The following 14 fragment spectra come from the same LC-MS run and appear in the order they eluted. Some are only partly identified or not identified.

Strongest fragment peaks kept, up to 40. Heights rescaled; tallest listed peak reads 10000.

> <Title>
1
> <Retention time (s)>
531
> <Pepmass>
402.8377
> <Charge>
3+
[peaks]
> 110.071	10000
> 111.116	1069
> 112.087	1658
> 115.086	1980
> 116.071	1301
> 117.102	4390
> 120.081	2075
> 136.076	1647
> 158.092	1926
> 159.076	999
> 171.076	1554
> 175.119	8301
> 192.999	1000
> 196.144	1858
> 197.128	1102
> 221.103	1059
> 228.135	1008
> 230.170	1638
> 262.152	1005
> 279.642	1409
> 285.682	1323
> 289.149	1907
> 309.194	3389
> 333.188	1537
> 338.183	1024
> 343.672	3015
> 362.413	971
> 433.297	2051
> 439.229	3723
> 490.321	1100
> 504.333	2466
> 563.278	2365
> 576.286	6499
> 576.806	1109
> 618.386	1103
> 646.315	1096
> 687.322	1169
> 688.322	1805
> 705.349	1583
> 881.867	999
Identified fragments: none
Leading candidate: no peptide assigned
Neutral mass: 1205.491 Da

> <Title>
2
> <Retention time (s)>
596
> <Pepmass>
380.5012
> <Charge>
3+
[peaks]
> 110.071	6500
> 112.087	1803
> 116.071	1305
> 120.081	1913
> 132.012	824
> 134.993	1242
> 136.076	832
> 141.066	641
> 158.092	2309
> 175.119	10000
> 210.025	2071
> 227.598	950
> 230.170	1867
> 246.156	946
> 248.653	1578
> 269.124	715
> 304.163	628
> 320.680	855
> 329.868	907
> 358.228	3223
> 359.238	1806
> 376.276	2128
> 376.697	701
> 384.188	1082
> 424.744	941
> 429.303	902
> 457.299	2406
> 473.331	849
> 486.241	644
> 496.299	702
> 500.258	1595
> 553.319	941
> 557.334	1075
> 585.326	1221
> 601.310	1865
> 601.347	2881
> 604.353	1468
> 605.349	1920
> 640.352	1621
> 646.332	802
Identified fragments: none
Leading candidate: not identified
Neutral mass: 1138.482 Da

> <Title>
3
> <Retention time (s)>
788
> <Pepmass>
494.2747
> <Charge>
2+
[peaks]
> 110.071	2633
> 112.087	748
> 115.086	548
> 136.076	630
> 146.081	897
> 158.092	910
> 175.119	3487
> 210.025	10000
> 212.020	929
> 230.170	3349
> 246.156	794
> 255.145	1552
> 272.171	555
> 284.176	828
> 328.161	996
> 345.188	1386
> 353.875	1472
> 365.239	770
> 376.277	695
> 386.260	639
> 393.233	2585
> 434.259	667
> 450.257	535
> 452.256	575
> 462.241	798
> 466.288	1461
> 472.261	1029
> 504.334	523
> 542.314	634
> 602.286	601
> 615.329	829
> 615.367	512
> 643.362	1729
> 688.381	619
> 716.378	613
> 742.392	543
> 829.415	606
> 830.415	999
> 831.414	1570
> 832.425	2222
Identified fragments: y1 at 175.12, y2 at 272.17, b5 at 615.33, b6 at 716.38, y1-NH3 at 158.09, y2-NH3 at 255.15, a6 at 688.38, Imm-R-NH3 at 112.09, tag ion at 230.17
Leading candidate: [+229.1629]-EGAAGTPR (55%)
Neutral mass: 986.535 Da

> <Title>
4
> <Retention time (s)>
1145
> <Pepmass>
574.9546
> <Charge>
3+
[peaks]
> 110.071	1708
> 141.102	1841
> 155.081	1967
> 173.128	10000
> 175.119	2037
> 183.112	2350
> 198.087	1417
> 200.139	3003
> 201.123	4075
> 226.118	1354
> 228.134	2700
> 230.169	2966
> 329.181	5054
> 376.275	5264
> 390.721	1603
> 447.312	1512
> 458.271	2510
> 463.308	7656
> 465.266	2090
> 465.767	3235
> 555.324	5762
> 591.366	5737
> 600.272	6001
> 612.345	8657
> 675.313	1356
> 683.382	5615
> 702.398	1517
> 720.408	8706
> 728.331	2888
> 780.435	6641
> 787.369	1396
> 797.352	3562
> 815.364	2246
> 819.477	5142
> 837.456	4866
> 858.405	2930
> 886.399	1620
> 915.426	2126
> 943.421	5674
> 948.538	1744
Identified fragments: none
Leading candidate: no peptide assigned
Neutral mass: 1721.842 Da

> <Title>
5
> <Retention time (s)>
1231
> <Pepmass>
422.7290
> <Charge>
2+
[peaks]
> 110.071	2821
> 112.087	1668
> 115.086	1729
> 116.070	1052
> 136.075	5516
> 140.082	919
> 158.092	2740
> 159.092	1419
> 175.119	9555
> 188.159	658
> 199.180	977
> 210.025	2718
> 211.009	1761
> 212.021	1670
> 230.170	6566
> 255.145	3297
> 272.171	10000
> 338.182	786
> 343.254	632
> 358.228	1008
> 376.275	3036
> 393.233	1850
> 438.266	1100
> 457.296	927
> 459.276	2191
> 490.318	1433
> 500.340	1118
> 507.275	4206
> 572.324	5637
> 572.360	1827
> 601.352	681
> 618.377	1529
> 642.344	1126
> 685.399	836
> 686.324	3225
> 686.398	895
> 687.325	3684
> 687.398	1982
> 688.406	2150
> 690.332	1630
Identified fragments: none
Leading candidate: not identified
Neutral mass: 843.443 Da

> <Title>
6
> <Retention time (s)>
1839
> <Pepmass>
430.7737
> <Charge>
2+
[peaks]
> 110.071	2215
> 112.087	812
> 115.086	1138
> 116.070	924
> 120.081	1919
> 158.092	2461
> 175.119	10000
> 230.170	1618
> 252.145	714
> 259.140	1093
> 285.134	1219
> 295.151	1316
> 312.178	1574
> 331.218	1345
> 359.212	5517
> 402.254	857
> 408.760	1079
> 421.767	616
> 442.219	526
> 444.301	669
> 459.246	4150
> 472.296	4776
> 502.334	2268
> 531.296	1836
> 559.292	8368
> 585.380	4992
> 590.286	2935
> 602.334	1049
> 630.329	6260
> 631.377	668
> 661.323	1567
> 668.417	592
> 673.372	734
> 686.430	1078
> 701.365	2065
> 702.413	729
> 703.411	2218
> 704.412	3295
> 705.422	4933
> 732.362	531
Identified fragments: none
Leading candidate: unidentified
Neutral mass: 859.533 Da
Several fragments fit a peptide of similar m/z: [+229.1629]-EAEAAMFHR, charge 3, m/z 430.89; its peaks: y1 at 175.12, y2 at 312.18, y3 at 459.25, b3 at 559.29, y4 at 590.29, b4 at 630.33, y5 at 661.32, b5 at 701.37, y6 at 732.36

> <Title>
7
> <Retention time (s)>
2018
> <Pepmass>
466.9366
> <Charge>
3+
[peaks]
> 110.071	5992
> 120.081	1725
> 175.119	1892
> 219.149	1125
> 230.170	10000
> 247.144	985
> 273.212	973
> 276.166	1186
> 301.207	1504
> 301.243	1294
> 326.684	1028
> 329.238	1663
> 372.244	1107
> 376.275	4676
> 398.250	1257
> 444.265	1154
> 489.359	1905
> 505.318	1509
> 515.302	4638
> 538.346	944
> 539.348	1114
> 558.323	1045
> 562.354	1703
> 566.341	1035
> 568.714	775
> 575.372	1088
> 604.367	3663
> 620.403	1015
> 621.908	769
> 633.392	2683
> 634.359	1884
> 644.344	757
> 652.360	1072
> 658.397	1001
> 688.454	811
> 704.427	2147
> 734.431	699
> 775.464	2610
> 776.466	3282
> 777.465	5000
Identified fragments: y1 at 376.28, y2 at 505.32, y3 at 634.36, b3 at 515.30, b4 at 652.36, b4++ at 326.68, Imm-H at 110.07, tag ion at 230.17
Leading candidate: [+229.1629]-GLDHLEEK[+229.1629] (75%)
Neutral mass: 1397.788 Da

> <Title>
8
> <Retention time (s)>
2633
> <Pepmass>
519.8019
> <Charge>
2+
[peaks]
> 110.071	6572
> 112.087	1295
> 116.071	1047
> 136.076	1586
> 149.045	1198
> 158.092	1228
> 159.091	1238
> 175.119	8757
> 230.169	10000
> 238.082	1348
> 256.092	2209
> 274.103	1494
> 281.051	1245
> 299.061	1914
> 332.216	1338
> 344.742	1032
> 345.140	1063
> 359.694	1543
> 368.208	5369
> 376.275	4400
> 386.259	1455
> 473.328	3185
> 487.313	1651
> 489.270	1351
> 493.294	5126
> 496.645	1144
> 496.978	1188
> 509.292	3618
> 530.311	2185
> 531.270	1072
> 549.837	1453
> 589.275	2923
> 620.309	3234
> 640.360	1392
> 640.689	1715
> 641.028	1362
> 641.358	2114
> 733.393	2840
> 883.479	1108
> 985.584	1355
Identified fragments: none
Leading candidate: unknown
Neutral mass: 1037.589 Da

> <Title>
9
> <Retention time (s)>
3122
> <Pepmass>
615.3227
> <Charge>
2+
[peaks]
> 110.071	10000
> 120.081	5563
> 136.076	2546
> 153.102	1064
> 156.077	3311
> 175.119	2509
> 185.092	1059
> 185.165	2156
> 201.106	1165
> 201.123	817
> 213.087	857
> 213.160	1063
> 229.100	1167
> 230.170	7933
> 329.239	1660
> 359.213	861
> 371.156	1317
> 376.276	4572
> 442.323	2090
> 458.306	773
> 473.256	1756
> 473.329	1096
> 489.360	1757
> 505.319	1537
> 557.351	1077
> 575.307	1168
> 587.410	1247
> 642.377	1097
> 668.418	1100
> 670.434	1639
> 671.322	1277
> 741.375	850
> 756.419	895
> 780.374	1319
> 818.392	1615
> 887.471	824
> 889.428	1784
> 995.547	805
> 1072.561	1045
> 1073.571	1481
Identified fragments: none
Leading candidate: no confident match
Neutral mass: 1228.631 Da

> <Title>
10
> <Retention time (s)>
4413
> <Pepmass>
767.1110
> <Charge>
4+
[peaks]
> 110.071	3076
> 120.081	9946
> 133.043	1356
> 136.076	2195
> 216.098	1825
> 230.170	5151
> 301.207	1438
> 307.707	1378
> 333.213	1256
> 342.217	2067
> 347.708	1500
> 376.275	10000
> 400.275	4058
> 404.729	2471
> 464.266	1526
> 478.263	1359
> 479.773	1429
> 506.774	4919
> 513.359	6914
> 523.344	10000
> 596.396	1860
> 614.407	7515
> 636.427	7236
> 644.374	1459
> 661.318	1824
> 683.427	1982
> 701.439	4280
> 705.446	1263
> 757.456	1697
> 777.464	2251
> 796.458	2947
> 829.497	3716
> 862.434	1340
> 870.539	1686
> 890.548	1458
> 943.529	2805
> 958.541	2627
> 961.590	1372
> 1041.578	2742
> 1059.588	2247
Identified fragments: none
Leading candidate: unassigned
Neutral mass: 3064.415 Da

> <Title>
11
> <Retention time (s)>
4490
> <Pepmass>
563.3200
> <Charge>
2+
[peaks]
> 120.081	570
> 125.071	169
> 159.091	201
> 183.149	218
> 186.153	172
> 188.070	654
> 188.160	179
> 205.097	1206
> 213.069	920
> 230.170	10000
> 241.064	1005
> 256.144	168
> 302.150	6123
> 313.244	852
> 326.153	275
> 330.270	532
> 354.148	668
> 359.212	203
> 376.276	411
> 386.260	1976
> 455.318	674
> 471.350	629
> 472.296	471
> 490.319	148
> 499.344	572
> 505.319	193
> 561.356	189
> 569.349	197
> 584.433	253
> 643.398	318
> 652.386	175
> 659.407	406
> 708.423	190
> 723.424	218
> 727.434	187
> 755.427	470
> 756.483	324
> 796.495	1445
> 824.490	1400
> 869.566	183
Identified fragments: none
Leading candidate: unassigned
Neutral mass: 1124.625 Da

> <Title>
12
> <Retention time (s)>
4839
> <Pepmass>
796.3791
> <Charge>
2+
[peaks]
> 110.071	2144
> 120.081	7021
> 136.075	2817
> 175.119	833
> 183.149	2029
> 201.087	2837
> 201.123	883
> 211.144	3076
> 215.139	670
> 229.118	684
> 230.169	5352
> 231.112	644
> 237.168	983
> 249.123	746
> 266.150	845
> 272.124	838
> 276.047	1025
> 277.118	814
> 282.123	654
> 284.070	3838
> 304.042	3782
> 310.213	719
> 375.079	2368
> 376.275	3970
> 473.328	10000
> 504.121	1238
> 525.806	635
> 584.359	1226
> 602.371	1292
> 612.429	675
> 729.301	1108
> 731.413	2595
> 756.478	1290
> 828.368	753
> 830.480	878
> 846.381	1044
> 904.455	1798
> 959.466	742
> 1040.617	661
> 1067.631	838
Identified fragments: none
Leading candidate: not identified
Neutral mass: 1590.744 Da

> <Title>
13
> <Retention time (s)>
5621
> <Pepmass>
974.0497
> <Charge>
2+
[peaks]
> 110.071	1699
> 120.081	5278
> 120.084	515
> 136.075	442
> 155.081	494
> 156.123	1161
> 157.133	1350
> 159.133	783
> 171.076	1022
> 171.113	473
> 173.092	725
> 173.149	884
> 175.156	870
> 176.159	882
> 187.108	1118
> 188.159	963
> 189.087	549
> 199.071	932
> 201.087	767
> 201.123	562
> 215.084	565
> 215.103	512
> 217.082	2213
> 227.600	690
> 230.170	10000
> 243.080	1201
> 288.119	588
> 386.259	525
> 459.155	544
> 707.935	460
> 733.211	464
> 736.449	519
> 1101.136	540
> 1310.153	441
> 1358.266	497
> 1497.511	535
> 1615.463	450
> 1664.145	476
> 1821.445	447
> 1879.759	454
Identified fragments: none
Leading candidate: no reliable match
Neutral mass: 1946.085 Da

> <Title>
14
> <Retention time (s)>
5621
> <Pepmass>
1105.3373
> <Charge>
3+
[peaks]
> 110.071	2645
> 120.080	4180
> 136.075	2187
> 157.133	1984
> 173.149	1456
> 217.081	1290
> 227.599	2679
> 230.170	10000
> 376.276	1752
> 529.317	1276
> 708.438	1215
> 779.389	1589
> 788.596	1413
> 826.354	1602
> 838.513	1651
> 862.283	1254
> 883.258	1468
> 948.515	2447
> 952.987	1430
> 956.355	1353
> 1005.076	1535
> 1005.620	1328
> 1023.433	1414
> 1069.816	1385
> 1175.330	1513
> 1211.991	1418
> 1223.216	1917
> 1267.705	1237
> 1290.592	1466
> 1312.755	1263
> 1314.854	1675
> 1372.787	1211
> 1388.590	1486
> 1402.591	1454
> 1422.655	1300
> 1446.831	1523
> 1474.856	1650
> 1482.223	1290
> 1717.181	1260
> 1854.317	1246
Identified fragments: none
Leading candidate: none found
Neutral mass: 3312.990 Da

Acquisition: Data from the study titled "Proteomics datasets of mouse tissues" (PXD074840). The sample was taken from Mus musculus. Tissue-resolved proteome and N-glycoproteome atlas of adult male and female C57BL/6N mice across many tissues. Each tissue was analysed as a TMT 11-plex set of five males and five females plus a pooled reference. Conditions of this sample: strain: C57BL/6N; sex: male and female mixed in TMT set. The digesting enzyme was trypsin. The instrument in this experiment was Orbitrap Exploris 240; ions were fragmented by HCD.